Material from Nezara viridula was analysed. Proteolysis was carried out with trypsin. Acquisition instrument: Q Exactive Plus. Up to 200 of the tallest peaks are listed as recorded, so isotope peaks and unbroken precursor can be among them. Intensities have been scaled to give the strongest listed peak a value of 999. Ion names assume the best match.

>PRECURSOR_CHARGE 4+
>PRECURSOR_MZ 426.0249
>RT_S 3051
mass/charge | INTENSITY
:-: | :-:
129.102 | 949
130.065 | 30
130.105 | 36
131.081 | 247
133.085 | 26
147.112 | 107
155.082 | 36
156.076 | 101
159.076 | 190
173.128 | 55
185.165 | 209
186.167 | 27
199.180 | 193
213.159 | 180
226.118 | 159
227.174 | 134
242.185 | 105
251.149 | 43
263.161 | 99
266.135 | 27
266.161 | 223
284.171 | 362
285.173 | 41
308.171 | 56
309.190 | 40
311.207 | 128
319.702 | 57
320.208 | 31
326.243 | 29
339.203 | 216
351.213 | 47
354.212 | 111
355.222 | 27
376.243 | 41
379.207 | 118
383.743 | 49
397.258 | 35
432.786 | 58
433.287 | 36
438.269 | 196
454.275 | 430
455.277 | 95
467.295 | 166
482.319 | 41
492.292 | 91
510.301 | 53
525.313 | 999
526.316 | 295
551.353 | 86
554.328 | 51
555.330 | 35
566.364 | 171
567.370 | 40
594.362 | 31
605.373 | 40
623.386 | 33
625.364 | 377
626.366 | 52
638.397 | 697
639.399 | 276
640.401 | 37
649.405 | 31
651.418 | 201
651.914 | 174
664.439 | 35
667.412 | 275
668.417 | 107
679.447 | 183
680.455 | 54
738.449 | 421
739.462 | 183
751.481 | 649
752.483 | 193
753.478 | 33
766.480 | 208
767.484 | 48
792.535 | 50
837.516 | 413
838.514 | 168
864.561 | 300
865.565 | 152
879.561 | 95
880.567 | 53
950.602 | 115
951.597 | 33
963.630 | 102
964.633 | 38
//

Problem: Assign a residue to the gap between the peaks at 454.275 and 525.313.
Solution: Between the peaks lies a gap of 71.038, matching alanine (A), for which the residue mass is 71.037.

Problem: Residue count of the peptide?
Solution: Length: 17 residues.

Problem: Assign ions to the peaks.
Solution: 147.112 [y1+], 284.171 [y2+], 397.258 [y3+], 454.275 [y4+], 525.313 [y5+], 263.161 [y5++], 638.397 [y6+], 319.702 [y6++], 751.481 [y7+], 376.243 [y7++], 864.561 [y8+], 432.786 [y8++], 963.630 [y9+], 482.319 [y9++], 651.418 [y13++], 159.076 [b2+], 554.328 [b6+], 625.364 [b7+], 738.449 [b8+], 837.516 [b9+], 950.602 [b10+], 129.102 [y1-H2O+], 266.161 [y2-H2O+], 467.295 [b10-NH3++], 131.081 [a2+], 155.082 [PG internal], 185.165 [IV-CO internal], 199.180 [IL-CO internal], 213.159 [IV internal], 226.118 [PGA internal], 227.174 [IL internal], 242.185 [LK internal], 251.149 [LH internal], 308.171 [GLH internal], 326.243 [IVI internal], 339.203 [PGAI internal], 354.212 [KPGA internal], 379.207 [AGLH internal], 438.269 [PGAIV internal], 551.353 [PGAIVI internal], 130.105 [y1-H2O+ 13C], 186.167 [IV-CO internal 13C], 285.173 [y2+ 13C], 433.287 [y8++ 13C], 455.277 [y4+ 13C], 526.316 [y5+ 13C], 555.330 [b6+ 13C], 626.366 [b7+ 13C], 639.399 [y6+ 13C], 640.401 [y6+ 13C2], 752.483 [y7+ 13C], 838.514 [b9+ 13C], 865.565 [y8+ 13C], 951.597 [b10+ 13C], 964.633 [y9+ 13C]

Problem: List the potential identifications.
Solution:
  ASLKPGAIVILLAGLHK [firm, 99%]

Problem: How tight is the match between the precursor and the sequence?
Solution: Calc. m/z 426.0251, error -0.5 ppm.

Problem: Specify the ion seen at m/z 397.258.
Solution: Assignment for m/z 397.258: y3+, i.e. the last 3 residues (LHK), charge 1+.

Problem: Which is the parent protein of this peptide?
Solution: Large ribosomal subunit protein eL6 (NEZAVI_LOCUS12975, A0A9P0HM39), residues 118 to 134.

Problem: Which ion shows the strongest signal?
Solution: m/z 525.313 is y5+: the last 5 residues (AGLHK), charge 1+.